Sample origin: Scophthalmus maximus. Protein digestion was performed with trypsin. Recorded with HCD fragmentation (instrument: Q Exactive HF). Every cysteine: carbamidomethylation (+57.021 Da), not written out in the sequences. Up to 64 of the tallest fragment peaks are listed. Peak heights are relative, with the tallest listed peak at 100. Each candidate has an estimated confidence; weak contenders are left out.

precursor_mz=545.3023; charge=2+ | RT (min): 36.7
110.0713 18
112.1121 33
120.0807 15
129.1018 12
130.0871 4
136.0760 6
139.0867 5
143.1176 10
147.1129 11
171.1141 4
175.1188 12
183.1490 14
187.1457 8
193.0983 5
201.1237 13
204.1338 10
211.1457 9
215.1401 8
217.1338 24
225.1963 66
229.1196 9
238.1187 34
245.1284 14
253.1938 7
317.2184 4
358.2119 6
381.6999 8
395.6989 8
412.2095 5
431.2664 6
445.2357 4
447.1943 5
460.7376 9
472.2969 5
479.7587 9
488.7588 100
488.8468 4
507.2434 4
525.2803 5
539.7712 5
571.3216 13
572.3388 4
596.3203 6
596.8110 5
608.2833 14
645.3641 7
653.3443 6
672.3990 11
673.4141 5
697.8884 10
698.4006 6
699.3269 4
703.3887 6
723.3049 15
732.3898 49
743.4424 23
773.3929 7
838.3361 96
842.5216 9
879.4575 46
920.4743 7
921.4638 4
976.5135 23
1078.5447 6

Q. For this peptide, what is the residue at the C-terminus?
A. Lysine, symbol K.

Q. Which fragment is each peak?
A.
ion	m/z
imm. F	120.0807
y1-H2O	129.1018
y1-NH3	130.0871
y1	147.1129
a2	183.1490
y2	204.1338
b2	211.1457
y3	317.2184
b3	358.2119
y4	431.2664
y9-H2O^2	479.7587
y9^2	488.7588
y6	645.3641
y7	732.3898
b7	773.3929
y8	879.4575
y9	976.5135

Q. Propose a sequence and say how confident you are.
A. IPFSDVNIGK
How sure: 99%
Next best: none found

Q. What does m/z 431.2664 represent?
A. The ion y4 accounts for m/z 431.2664: the last 4 residues (NIGK), charge 1+.

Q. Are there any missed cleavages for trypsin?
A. Zero missed sites.